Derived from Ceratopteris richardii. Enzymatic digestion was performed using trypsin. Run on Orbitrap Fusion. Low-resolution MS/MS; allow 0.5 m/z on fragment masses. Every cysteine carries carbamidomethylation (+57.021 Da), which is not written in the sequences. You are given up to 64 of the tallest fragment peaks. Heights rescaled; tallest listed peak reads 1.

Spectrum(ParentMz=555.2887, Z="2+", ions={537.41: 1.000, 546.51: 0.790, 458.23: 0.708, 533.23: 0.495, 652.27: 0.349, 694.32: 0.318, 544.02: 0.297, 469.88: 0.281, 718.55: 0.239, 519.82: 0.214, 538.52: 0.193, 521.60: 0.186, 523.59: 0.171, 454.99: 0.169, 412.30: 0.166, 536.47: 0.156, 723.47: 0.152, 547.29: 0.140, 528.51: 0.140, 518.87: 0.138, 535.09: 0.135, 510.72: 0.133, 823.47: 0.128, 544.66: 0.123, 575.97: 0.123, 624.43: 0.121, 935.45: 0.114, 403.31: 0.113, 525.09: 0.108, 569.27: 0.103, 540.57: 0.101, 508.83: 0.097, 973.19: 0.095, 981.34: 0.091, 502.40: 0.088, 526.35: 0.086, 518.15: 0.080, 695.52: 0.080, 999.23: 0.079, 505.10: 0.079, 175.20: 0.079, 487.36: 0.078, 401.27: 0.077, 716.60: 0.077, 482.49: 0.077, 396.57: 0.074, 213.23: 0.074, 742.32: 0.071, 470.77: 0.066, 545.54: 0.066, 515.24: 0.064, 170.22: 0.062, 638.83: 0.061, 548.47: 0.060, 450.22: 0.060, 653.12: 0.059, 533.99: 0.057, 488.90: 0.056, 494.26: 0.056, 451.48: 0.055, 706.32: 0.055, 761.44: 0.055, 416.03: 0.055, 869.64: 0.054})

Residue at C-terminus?
Arginine, symbol R.

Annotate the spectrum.
175.20 [y1]; 401.27 [y3]; 412.30 [y7^2+]; 416.03 [b4]; 458.23 [y4]; 469.88 [y8^2+]; 535.09 [b5-H2O]; 546.51 [parent-H2O^2+]; 652.27 [b6]; 653.12 [b6 isotope]; 694.32 [y6]; 695.52 [y6 isotope]; 823.47 [y7]; 935.45 [b9]

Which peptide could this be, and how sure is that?
* GNDEHVGLIR | firm, 99%

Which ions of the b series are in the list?
b4, b6 and b9.

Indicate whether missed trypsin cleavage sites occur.
The peptide contains none.

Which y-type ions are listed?
y1, y3, y4, y6, y7 and y8.